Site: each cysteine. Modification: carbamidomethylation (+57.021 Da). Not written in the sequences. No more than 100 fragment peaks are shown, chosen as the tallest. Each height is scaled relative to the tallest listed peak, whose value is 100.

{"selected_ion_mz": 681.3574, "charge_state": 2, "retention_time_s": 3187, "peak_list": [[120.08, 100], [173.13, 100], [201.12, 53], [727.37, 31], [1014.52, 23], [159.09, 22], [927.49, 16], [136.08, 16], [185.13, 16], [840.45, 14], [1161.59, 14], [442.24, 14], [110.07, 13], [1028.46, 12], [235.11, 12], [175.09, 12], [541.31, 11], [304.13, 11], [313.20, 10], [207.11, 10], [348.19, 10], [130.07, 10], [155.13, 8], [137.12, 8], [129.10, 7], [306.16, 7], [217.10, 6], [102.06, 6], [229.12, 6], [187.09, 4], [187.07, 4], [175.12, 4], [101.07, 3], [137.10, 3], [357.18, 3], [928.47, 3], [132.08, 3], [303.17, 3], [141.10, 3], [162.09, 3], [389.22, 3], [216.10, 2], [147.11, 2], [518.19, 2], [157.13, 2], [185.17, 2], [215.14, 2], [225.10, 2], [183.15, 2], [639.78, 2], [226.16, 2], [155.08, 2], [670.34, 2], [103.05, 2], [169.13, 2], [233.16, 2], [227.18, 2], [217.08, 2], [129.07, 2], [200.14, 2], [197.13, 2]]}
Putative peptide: SLFSSIGEVESAK(+8)
Confidence: firm, 99%
Alternatives: none
Monoisotopic mass: 1360.6966 Da | Mass error: +2.7 ppm | Share of listed intensity explained: 70% | Bond coverage: 11 of 12 | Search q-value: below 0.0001
Annotation: 102.06 Imm-E; 120.08 Imm-F; 137.12 y1-H2O; 155.13 y1; 173.13 a2; 187.07 int GE; 201.12 b2; 207.11 int FS-CO; 217.08 int ES; 217.10 int FS-H2O; 226.16 y2; 229.12 int EV; 235.11 int FS; 313.20 y3; 348.19 b3; 442.24 y4; 541.31 y5; 670.34 y6; 727.37 y7; 840.45 y8; 927.49 y9; 1014.52 y10; 1161.59 y11

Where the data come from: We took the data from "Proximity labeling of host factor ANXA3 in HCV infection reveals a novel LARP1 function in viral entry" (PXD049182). Sample details: organism: Homo sapiens; hepatitis C virus; strain: Huh7.5; material: cell lysate streptavidin pull-down; extract: biotinylated proteins, streptavidin enrichment, in-gel trypsin digest. Protease: trypsin. Instrument used: Q Exactive. Fragmentation used: HCD.